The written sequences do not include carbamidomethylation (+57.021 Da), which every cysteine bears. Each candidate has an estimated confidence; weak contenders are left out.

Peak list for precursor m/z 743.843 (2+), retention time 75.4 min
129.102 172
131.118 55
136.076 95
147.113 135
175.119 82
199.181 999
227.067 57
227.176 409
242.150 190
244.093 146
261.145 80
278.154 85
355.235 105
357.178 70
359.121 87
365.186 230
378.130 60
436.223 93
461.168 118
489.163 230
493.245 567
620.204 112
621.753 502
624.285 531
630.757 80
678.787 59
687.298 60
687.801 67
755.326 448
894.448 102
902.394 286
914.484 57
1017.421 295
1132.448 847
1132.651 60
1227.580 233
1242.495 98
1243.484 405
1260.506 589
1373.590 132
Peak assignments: 147.113: y1 +K, 278.154: y2 +M, 365.186: y3 +S, 436.223: y4 +A, 493.245: y5 +G, 624.285: y6 +M, 755.326: y7 +M, 902.394: y8 +F, 1017.421: y9 +D, 1132.448: y10 +D, 1260.506: y11 +Q, 630.757: y11++, 1373.590: y12 +L, 687.298: y12++, 227.176: b2 +IL, 355.235: b3 +Q, 129.102: y1-H2O, 1242.495: y11-H2O, 1243.484: y11-NH3, 621.753: y11-H2O++, 678.787: y12-NH3++, 199.181: a2, 242.150: internal LQ, 244.093: internal QD, 357.178: internal LQD, 359.121: internal QDD, 378.130: internal DDF, 687.801: y12++ isotope
Candidate peptides:
  ILQDDFMMGASMK | near certain
Elemental formula: C63H103N15O20S3
Cleavages seen: 12 of 12

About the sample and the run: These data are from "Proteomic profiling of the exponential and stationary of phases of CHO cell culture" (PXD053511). Organism of origin: Cricetulus griseus. Proteins were digested with trypsin. The spectra come from Orbitrap Eclipse, and fragmentation was by HCD.